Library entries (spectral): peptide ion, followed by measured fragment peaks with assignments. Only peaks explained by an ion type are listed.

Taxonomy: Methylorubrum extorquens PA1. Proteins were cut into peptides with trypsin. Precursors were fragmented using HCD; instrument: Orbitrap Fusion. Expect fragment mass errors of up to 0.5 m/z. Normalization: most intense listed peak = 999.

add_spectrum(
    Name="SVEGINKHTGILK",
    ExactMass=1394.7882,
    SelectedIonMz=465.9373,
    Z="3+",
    data=[(129.10,148,"y1-H2O"),(147.17,119,"y1"),(159.07,999,"a2"),(187.11,220,"b2"),(242.23,27,"y2-H2O"),(260.24,84,"y2"),(430.38,47,"y4"),(455.91,71,"y8++"),(531.48,86,"y5"),(540.88,164,"y10++"),(596.61,361,"y11-H2O++"),(605.36,274,"y11++"),(651.40,35,"y6-NH3"),(655.04,37,"y12++"),(668.42,157,"y6"),(669.48,38,"y6 iso1"),(796.61,35,"y7"),(910.56,42,"y8"),(911.58,22,"y8 iso1")]
)
P(correct): 99%